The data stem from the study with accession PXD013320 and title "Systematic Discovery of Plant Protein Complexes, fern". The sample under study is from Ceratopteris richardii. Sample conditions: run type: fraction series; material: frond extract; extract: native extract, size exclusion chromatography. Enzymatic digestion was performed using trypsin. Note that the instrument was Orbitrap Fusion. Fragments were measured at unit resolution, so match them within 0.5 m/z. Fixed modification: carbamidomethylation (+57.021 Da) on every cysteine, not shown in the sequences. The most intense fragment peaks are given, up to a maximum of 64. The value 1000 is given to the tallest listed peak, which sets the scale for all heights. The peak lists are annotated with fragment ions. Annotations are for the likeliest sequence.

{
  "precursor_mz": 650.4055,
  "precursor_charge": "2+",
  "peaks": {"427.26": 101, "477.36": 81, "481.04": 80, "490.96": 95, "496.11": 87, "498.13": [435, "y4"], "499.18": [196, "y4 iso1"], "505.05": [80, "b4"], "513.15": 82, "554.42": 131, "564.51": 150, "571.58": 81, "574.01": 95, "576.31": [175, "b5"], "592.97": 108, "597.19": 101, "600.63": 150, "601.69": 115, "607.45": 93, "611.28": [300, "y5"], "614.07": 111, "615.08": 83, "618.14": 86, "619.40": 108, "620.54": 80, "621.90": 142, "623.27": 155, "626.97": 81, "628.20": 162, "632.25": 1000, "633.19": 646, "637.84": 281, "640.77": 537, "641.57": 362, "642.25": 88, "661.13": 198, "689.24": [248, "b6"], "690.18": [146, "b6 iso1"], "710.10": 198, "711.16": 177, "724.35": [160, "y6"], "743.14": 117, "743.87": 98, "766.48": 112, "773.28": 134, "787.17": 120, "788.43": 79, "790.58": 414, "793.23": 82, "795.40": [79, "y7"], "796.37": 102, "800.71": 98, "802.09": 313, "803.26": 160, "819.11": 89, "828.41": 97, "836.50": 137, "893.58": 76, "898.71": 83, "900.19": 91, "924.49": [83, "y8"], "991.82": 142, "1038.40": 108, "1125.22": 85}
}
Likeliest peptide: YVIEALLPLLR, very strong, 99%
PTMs: none
Theoretical neutral mass: 1298.7962 Da
Error: +0.2 ppm
Explained intensity: 18%
Bonds covered: 5 of 10
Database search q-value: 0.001
Species: Ceratopteris richardii
Order taken from the database: Y1-I3, P8-R11